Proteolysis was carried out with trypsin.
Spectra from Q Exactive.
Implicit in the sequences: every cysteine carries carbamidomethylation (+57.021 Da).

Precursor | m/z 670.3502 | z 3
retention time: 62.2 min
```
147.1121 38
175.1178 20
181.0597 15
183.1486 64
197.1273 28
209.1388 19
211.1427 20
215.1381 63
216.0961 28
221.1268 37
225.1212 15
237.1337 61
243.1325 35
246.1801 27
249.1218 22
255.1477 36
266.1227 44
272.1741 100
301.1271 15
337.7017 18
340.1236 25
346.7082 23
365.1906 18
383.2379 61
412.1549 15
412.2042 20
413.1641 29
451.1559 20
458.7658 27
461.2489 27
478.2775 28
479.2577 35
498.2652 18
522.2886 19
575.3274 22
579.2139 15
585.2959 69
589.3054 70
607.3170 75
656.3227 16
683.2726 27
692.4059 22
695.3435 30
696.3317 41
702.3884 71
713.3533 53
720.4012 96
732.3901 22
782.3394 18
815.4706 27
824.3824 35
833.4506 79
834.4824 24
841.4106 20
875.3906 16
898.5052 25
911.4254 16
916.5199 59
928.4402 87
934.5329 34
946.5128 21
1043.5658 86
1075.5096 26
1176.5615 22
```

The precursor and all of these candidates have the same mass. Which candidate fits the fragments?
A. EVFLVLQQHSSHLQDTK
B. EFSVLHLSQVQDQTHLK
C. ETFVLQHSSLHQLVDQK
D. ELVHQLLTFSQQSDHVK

It's D: ELVHQLLTFSQQSDHVK. Matched b and y fragment ions: 1 for A, 2 for B, 1 for C and 15 for D.

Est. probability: 99%
Peak labels: 147.1121 y1 | 209.1388 int VH-28 | 215.1381 a2 | 216.0961 int SQ | 221.1268 int TF-28 | 225.1212 b2-18 | 237.1337 int VH | 243.1325 b2 | 246.1801 y2 | 249.1218 int TF | 266.1227 int HQ | 340.1236 int SDH | 365.1906 int VHQ | 383.2379 y3 | 412.2042 y7-18(2+) | 458.7658 b8-18(2+) | 461.2489 b4-18 | 478.2775 int LVHQ | 479.2577 b4 | 498.2652 y4 | 585.2959 y5 | 589.3054 b5-18 | 607.3170 b5 | 692.4059 a6 | 695.3435 y6-18 | 696.3317 y6-17 | 702.3884 b6-18 | 713.3533 y6 | 720.4012 b6 | 815.4706 b7-18 | 824.3824 y7-17 | 841.4106 y7 | 911.4254 y8-17 | 916.5199 b8-18 | 928.4402 y8 | 934.5329 b8 | 1075.5096 y9 | 1176.5615 y10